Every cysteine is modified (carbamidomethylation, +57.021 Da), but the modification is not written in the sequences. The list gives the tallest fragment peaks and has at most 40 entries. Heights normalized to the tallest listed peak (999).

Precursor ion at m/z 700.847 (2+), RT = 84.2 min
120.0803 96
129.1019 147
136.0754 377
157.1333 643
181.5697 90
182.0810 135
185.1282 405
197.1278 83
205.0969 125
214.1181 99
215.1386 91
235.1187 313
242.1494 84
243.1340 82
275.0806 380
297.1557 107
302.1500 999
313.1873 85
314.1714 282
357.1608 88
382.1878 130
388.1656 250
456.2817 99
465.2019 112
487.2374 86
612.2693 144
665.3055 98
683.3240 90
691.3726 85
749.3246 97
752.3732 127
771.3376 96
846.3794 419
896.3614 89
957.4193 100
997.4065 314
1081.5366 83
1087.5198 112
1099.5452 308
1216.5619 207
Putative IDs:
- AIELQPHFPDAY: 99%
PTMs: none
Monoisotopic mass: 1399.6772 Da
Bond coverage: 7 of 11
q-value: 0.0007
Source protein: UDP-N-acetylglucosamine--peptide N-acetylglucosaminyltransferase 110 kDa subunit (OGT, O15294)
Protein's organism: Homo sapiens
Termini: one end was not made by the enzyme
Residues the ladder does not order: A1-I2, L4-Q5, P9-A11
Peak annotations: 120.0803 = immonium F | 136.0754 = immonium Y | 157.1333 = a2 | 182.0810 = y1 | 185.1282 = b2 | 215.1386 = int IE-CO | 235.1187 = int PH | 242.1494 = int LQ | 243.1340 = int IE | 314.1714 = b3 | 382.1878 = int PHF | 465.2019 = y4 | 612.2693 = y5 | 665.3055 = int PHFPDA | 749.3246 = y6 | 846.3794 = y7 | 1087.5198 = y9 | 1216.5619 = y10

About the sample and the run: The sample derives from Homo sapiens. Proteins were digested with chymotrypsin. Setup: Orbitrap Eclipse, HCD.